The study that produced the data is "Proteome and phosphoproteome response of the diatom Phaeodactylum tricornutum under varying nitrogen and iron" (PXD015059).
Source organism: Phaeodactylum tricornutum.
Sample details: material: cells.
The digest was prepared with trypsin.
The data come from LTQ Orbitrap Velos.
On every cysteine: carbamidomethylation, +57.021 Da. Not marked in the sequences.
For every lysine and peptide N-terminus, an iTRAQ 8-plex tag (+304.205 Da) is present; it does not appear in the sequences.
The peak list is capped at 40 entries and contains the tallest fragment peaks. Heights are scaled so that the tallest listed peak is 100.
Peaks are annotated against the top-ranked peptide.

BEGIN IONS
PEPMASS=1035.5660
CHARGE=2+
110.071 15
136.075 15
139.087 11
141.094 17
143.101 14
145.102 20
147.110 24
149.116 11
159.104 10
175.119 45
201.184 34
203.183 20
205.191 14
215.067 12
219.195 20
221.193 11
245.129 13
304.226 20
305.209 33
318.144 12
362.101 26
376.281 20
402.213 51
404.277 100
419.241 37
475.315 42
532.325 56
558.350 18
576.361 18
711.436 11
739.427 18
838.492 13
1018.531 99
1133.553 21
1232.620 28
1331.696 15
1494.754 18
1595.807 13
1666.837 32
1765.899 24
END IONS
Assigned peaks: 175.119 is y1 +R, 419.241 is y3 +PF, 532.325 is y4 +L, 1018.531 is y9, 1133.553 is y10 +D, 1232.620 is y11 +V, 1331.696 is y12 +V, 1494.754 is y13 +Y, 1595.807 is y14 +T, 1666.837 is y15 +A, 404.277 is b1 +V, 475.315 is b2 +A, 576.361 is b3 +T, 739.427 is b4 +Y, 838.492 is b5 +V, 402.213 is y3-NH3, 558.350 is b3-H2O, 376.281 is a1, 711.436 is a4, 245.129 is PF internal, 136.075 is imm(Y), 305.209 is cleaved tag
Putative peptide: VATYVVDSGNVELPFR
Est. probability: 99%
Mods: only the fixed ones; Molecular formula: C87[13C]7H148N23[15N]O28; Monoisotopic mass: 2069.1100 Da; Mass error: +3.6 ppm; Matched intensity: 70%; Observed mass: 2069.117 Da; Residues the ladder does not order: S8-E12, P14-F15